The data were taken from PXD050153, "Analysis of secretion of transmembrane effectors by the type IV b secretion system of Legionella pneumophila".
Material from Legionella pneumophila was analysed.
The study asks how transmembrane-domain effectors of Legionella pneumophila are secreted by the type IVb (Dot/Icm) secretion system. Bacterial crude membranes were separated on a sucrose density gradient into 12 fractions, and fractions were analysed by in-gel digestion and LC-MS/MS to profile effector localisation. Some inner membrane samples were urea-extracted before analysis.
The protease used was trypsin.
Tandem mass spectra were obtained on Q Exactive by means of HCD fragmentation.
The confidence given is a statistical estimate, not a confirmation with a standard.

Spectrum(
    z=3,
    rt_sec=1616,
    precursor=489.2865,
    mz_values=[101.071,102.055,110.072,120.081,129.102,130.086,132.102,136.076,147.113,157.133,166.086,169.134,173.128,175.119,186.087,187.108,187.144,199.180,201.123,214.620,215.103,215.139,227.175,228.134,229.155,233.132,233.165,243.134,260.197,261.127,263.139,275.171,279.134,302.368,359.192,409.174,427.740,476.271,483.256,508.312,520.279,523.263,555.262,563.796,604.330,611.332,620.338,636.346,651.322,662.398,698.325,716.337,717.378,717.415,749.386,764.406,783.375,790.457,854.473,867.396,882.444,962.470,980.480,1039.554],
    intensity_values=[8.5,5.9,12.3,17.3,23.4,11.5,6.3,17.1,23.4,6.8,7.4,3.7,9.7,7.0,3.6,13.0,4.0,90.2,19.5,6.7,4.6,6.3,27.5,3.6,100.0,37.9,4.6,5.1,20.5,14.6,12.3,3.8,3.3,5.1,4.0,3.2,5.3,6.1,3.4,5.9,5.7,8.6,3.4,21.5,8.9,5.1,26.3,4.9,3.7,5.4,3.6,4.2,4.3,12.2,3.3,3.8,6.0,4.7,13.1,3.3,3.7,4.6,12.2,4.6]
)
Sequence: LILSGQHLQSELK
Est. probability: 99%
Alternatives: none
Elemental formula: C65H112N18O20
Monoisotopic mass: 1464.8300 Da
Precursor error: +5.2 ppm
Bond coverage: 9 of 12
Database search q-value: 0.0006
Explained peaks:
101.071 → imm(Q)
102.055 → imm(E)
110.072 → imm(H)
129.102 → y1-H2O
130.086 → y1-NH3
147.113 → y1
199.180 → a2
227.175 → b2
260.197 → y2
427.740 → y7^2
476.271 → y4
483.256 → y8-NH3^2
520.279 → y9^2
563.796 → y10^2
604.330 → y5
611.332 → y11-H2O^2
620.338 → y11^2
717.415 → y6
854.473 → y7
1039.554 → y9